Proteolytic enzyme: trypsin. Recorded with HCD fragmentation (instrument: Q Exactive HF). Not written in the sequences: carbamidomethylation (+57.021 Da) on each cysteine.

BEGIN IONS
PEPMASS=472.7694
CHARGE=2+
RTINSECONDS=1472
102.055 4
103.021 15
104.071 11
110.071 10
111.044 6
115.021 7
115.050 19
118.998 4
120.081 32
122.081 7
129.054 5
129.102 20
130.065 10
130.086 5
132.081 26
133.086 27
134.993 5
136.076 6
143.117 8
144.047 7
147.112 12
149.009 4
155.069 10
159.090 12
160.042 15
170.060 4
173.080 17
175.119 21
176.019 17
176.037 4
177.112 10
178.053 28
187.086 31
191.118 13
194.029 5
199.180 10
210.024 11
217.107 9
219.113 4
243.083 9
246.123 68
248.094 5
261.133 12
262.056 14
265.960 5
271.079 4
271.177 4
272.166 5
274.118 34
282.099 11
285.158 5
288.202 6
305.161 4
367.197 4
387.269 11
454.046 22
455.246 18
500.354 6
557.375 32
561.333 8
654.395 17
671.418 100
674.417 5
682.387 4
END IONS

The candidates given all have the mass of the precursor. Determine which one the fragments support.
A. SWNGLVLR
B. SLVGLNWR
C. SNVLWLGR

Chosen: A (SWNGLVLR).

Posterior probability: 99%
Peak annotations:
| m/z | ion |
|---|---|
| 175.119 | y1+ |
| 288.202 | y2+ |
| 387.269 | y3+ |
| 500.354 | y4+ |
| 557.375 | y5+ |
| 671.418 | y6+ |
| 274.118 | b2+ |
| 271.177 | y2-NH3+ |
| 654.395 | y6-NH3+ |
| 246.123 | a2+ |
| 159.090 | imm(W) |